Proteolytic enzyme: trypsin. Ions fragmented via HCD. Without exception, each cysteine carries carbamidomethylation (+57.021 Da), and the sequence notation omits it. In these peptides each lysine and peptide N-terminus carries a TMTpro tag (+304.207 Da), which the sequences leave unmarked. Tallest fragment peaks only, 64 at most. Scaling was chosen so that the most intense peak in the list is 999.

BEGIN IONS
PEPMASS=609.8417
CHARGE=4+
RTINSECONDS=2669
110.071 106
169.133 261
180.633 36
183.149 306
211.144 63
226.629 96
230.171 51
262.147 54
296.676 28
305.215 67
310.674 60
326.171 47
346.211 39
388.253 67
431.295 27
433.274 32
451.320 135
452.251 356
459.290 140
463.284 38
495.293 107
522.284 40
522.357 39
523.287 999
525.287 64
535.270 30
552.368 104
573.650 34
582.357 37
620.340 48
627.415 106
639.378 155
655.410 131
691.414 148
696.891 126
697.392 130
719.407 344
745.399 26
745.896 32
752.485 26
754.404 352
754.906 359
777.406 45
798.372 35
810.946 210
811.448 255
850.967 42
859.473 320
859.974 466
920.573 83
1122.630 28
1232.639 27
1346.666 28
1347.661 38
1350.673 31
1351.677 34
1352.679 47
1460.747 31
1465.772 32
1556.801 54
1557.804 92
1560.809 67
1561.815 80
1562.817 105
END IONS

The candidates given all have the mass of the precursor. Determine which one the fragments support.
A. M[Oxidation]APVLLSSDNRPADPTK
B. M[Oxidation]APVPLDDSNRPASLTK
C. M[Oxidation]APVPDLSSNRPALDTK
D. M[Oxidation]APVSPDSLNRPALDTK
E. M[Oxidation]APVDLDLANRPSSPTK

M[Oxidation]APVPLDDSNRPASLTK, labeled B.

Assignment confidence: secure
Ions assigned:
| m/z | ion |
|---|---|
| 523.287 | b2 |
| 859.974 | y13 2+ isotope |
| 754.906 | y11 2+ isotope |
| 452.251 | b1 |
| 754.404 | y11 2+ |
| 719.407 | b4 |
| 859.473 | y13 2+ |
| 183.149 | int PL-CO |
| 811.448 | y12 2+ isotope |
| 810.946 | y12 2+ |
| 639.378 | y9 2+ |
| 691.414 | a4 |
| 459.290 | b2-CH4SO |
| 451.320 | y1 |
| 655.410 | b4-CH4SO |
| 697.392 | y10 2+ isotope |
| 696.891 | y10 2+ |
| 495.293 | a2 |
| 552.368 | y2 |
| 920.573 | y6 |
| 305.215 | whole tag |
| 211.144 | int PL |
| 620.340 | b3 |
| 326.171 | int PLD |
| 850.967 | y13-NH3 2+ |
| 745.896 | y11-NH3 2+ |
| 745.399 | y11-H2O 2+ |
| 752.485 | y4 |